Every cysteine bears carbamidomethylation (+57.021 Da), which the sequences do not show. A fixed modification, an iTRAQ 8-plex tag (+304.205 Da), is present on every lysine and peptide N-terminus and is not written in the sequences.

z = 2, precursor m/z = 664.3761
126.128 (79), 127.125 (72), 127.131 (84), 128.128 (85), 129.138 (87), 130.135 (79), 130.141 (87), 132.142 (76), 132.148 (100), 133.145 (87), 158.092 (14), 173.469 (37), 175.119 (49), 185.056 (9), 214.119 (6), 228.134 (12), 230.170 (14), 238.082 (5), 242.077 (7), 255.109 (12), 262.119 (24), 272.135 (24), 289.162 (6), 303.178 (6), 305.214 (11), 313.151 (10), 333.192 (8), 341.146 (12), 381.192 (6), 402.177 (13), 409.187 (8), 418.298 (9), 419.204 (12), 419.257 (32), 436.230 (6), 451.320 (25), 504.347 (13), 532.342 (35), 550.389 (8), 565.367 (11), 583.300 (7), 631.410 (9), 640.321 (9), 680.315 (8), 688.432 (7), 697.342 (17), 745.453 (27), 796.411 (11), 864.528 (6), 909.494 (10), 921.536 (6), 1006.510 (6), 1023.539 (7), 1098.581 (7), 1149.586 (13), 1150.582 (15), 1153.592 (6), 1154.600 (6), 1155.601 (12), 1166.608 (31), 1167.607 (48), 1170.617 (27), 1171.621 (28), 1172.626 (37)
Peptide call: NLVGGFFNR (very high)
Modified residues: only the fixed ones | Error: +1.9 ppm | Share of listed intensity explained: 19% | Observed mass: 1326.738 Da | Order not shown by the fragments: none
Ion assignments: 158.092 is y1-NH3 | 175.119 is y1 | 272.135 is y2-NH3 | 289.162 is y2 | 305.214 is intact tag | 419.204 is y3-NH3 | 419.257 is b1 | 436.230 is y3 | 504.347 is a2 | 532.342 is b2 | 583.300 is y4 | 631.410 is b3 | 640.321 is y5 | 680.315 is y6-NH3 | 688.432 is b4 | 697.342 is y6 | 745.453 is b5 | 796.411 is y7 | 909.494 is y8

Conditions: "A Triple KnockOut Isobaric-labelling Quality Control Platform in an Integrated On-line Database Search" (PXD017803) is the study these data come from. The sample was taken from Saccharomyces cerevisiae. Proteins were subjected to digestion with trypsin. For these spectra the fragmentation method was HCD.